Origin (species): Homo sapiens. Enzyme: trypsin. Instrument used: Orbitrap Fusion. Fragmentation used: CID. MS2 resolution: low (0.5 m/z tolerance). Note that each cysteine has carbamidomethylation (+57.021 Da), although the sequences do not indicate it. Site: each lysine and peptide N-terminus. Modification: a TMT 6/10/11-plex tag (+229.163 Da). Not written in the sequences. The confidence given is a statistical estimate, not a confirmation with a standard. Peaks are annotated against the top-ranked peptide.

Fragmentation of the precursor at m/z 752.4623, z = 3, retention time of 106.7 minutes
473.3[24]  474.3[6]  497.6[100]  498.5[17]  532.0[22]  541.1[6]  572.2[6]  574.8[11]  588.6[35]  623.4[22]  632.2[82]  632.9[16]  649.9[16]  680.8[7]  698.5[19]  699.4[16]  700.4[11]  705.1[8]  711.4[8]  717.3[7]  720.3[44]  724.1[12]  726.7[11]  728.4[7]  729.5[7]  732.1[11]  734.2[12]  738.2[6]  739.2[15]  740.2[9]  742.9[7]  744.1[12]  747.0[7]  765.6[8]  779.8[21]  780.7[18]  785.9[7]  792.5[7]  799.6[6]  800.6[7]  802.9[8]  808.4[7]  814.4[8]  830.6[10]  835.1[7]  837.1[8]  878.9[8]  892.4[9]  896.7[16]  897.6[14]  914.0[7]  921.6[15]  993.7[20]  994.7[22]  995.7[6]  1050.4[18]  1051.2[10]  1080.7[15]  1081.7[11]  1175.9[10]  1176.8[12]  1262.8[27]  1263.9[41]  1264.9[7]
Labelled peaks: y2 (473.3) | y4 (698.5) | y5 (799.6) | y6 (896.7) | y7 (993.7) | y7++ (497.6) | y8 (1080.7) | y8++ (541.1) | y13++ (835.1) | b6 (1175.9) | b6++ (588.6) | b7 (1262.8) | b7++ (632.2) | b10++ (779.8) | b12++ (892.4) | a3 (800.6) | b5++ or y8-H2O++ (532.0) | y2 isotope (474.3) | y8 isotope (1081.7)
Peptide: KQLSFISPPTPQPK
P(correct): 0.99
Share of listed intensity explained: 45% | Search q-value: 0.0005 | Source protein: U4/U6 small nuclear ribonucleoprotein Prp3 (PRPF3, O43395) | Protein positions: 158-171 | Species: Homo sapiens | Measured neutral mass: 2254.365 Da | Residues whose order the peaks leave open: Q2-I6, P11-Q12, P13-K14